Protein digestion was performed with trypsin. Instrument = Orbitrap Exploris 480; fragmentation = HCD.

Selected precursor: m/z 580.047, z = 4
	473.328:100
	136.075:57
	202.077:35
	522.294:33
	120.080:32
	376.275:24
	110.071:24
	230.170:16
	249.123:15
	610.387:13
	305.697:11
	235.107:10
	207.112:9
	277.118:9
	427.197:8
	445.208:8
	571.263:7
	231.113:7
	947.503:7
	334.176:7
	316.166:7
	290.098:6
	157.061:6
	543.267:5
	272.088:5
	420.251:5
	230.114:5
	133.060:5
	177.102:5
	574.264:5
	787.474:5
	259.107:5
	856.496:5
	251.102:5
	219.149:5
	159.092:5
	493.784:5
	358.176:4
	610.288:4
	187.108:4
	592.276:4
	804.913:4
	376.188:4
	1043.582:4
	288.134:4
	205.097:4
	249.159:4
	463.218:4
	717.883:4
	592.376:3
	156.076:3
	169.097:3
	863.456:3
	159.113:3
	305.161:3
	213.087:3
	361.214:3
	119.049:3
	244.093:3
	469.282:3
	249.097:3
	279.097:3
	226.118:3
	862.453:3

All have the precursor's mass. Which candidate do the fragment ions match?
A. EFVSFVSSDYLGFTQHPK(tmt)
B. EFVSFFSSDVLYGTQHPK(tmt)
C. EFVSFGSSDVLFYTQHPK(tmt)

Final answer: A, EFVSFVSSDYLGFTQHPK(tmt). For the b and y ions, the match counts are 14 for A, 9 for B and 9 for C.

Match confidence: 99%
What each peak is: immonium H at 110.071 | immonium F at 120.080 | immonium Y at 136.075 | internal-VS-CO at 159.113 | internal-VS-H2O at 169.097 | internal-GF-CO at 177.102 | internal-VS at 187.108 | internal-GF at 205.097 | internal-SF-CO at 207.112 | internal-TQ at 230.114 | whole tag at 230.170 | internal-SF at 235.107 | a2+ at 249.123 | internal-DY-CO at 251.102 | b2-H2O+ at 259.107 | internal-SSD-H2O at 272.088 | b2+ at 277.118 | internal-DY at 279.097 | internal-SSD at 290.098 | y3++ at 305.697 | internal-FVS-H2O at 316.166 | internal-FVS at 334.176 | b3-H2O+ at 358.176 | y4-NH3++ at 361.214 | b3+ at 376.188 | y1+ at 376.275 | y5++ at 420.251 | b4-H2O+ at 445.208 | b4+ at 463.218 | y2+ at 473.328 | y6++ at 493.784 | y7++ at 522.294 | b5-H2O+ at 592.276 | y3-H2O+ at 592.376 | b5+ at 610.288 | y3+ at 610.387 | y10++ at 717.883 | y12++ at 804.913 | y7+ at 1043.582